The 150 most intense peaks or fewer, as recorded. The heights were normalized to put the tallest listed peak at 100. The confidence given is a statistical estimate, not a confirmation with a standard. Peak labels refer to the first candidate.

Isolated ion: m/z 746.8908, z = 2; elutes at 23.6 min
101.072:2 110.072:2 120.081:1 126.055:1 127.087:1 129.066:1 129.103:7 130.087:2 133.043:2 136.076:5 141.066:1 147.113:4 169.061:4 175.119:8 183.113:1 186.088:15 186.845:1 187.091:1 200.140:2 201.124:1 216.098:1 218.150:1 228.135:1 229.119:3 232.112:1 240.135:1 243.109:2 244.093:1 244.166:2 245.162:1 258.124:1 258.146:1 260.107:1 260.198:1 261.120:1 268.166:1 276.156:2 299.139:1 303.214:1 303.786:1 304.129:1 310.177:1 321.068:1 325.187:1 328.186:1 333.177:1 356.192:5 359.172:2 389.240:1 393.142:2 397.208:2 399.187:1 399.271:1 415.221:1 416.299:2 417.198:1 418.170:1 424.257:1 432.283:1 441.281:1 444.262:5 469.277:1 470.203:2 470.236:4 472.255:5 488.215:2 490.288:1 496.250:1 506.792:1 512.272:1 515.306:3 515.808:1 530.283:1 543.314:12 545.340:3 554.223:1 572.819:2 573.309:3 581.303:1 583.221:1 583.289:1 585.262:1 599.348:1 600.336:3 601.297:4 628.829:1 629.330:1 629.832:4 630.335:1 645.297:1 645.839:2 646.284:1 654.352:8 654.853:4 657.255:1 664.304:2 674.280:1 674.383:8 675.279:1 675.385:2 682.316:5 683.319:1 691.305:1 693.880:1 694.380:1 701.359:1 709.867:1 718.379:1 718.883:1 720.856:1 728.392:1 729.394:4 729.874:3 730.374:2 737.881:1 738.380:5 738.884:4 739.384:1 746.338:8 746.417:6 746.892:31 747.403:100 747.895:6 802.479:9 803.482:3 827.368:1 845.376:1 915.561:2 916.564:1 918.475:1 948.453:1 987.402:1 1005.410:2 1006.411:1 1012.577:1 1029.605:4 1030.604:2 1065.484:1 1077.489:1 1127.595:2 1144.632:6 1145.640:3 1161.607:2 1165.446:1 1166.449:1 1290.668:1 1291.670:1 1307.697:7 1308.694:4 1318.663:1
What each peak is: 175.119 = y1+ +R, 303.214 = y2+ +K, 416.299 = y3+ +L, 545.340 = y4+ +E, 674.383 = y5+ +E, 802.479 = y6+ +K, 915.561 = y7+ +L, 1029.605 = y8+ +N, 515.306 = y8++, 1144.632 = y9+ +D, 572.819 = y9++, 1307.697 = y10+ +Y, 654.352 = y10++, 718.379 = y11++ +Q, 186.088 = b2+ +GQ, 691.305 = b6+, 1077.489 = b9+ +KEE, 1318.663 = b11+ +LK, 399.271 = y3-NH3+, 1012.577 = y8-NH3+, 506.792 = y8-NH3++, 1290.668 = y10-NH3+, 645.839 = y10-NH3++, 709.867 = y11-NH3++, 169.061 = b2-NH3+, 674.280 = b6-NH3+, 737.881 = p-H2O++, 738.380 = p-NH3++, 746.892 = p++, 200.140 = internal NL-CO, 228.135 = internal NL, 240.135 = internal KE-H2O, 258.146 = internal KE, 393.142 = internal YDN, 101.072 = imm Q, 136.076 = imm Y, 187.091 = b2+ 13C, 515.808 = y8++ 13C, 654.853 = y10++ 13C, 675.279 = b6-NH3+ 13C, 675.385 = y5+ 13C, 718.883 = y11++ 13C, 738.884 = p-NH3++ 13C, 739.384 = p-NH3++ 13C2, 803.482 = y6+ 13C, 916.564 = y7+ 13C, 1030.604 = y8+ 13C, 1145.640 = y9+ 13C, 1291.670 = y10-NH3+ 13C, 1308.694 = y10+ 13C
Candidate sequences:
1) GQYDNLKEELKR (high, 99%)
PTMs: none
Calculated monoisotopic mass: 1491.7682 Da
Precursor mass error: -0.7 ppm
Matched intensity: 39%
Bonds covered: 11 of 11
Precursor neutral mass: 1491.767 Da

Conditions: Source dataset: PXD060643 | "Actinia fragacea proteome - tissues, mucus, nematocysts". Sample from Actinia fragacea. Enzyme used for proteolysis: trypsin. For these measurements the instrument was Q Exactive HF and fragmentation was done by HCD.